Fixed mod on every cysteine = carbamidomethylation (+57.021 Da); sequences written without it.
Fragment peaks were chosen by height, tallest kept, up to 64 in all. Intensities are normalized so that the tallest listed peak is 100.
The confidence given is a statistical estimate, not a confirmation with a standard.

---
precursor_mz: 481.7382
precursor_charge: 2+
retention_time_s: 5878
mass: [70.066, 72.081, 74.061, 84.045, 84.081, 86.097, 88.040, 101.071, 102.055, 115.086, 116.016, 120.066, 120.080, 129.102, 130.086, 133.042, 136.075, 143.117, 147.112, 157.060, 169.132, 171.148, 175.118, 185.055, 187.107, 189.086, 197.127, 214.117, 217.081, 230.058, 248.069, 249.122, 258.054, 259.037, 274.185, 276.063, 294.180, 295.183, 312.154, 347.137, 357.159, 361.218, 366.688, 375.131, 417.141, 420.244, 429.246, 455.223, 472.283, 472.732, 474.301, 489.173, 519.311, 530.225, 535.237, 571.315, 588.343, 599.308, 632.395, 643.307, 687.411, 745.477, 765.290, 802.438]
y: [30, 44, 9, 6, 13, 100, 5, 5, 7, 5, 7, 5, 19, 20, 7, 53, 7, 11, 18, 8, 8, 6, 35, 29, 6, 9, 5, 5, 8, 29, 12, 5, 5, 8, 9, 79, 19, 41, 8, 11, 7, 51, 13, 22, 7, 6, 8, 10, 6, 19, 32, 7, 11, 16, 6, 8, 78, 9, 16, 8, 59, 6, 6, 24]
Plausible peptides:
1) CDVNISVR | very high, 99%
Modifications: only the fixed ones | Backbone bonds with an ion: 7 of 7 | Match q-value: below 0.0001 | Neutral mass: 961.462 Da | Residues whose order the peaks leave open: none
Ions assigned:
mz,ion
175.118,y1+
274.185,y2+
361.218,y3+
474.301,y4+
588.343,y5+
687.411,y6+
802.438,y7+
276.063,b2+
375.131,b3+
489.173,b4+
571.315,y5-NH3+
258.054,b2-H2O+
133.042,a1+
248.069,a2+
347.137,a3+
472.732,precursor-H2O++
187.107,internal SV
214.117,internal VN
72.081,immonium V
86.097,immonium L/I
88.040,immonium D

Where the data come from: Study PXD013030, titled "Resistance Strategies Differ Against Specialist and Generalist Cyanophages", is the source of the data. Sample conditions: organism: Synechococcus; treatment: cyanophage infection. Proteins were proteolysed with trypsin. Setup: Q Exactive, HCD.